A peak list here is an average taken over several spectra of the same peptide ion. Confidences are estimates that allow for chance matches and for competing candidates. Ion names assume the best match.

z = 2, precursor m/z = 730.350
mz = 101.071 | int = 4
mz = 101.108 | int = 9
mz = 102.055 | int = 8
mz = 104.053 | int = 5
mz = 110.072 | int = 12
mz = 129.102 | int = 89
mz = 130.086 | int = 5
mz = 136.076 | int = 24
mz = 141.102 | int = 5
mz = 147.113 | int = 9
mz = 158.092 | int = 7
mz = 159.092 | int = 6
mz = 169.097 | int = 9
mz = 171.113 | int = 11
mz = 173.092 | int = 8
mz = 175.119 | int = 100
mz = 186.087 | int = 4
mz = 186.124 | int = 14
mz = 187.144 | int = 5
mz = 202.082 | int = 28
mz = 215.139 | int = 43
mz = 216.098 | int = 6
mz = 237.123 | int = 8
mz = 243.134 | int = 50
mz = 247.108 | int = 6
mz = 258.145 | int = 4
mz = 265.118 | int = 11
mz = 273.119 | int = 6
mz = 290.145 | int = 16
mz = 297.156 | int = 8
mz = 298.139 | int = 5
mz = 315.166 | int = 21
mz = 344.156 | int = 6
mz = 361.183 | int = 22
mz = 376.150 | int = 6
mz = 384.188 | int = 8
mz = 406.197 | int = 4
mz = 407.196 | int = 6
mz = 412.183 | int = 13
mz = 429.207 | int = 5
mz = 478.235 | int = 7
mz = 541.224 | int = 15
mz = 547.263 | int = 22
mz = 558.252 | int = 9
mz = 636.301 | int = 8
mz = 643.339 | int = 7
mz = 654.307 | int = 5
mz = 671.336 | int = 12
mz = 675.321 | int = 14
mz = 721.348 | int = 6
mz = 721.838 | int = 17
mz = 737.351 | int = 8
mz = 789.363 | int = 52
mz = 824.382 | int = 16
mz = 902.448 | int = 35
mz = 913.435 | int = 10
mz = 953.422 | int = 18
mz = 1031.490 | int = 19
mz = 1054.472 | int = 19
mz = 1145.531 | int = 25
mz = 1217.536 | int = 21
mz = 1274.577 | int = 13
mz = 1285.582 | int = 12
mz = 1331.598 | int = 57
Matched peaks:
- y1, 175.119
- y11, 1331.598
- y6, 789.363
- internal-EI, 243.134
- internal-EI-28, 215.139
- y7, 902.448
- y9, 1145.531
- y4, 547.263
- y3, 361.183
- b3, 315.166
- y8, 1031.490
- p-17(2+), 721.838
- y2, 290.145
- b5-17, 541.224
- y5, 675.321
- b2, 186.124
- b4-17, 412.183
- y10, 1274.577
- b6, 671.336
- b11, 1285.582
- b8, 913.435
- b2-17, 169.097
- b5, 558.252
- a1, 101.108
- Imm-E, 102.055
- b7-18(2+), 384.188
- b3-18, 297.156
- y1-17, 158.092
- a6, 643.339
- y2-17, 273.119
- p-18(2+), 721.348
- Imm-W, 159.092
- y3-17, 344.156
- b4, 429.207
- b6-17, 654.307
- b3-17, 298.139
- Imm-Q, 101.071
Top hit: KGENEINQWADR, 99%
Modified residues: none
Theoretical neutral mass: 1458.6852 Da
Backbone bonds with an ion: 11 of 11
Taxon: Escherichia coli
Residues whose order the peaks leave open: none

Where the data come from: Source organism: Escherichia coli. Ion dissociation was performed by HCD.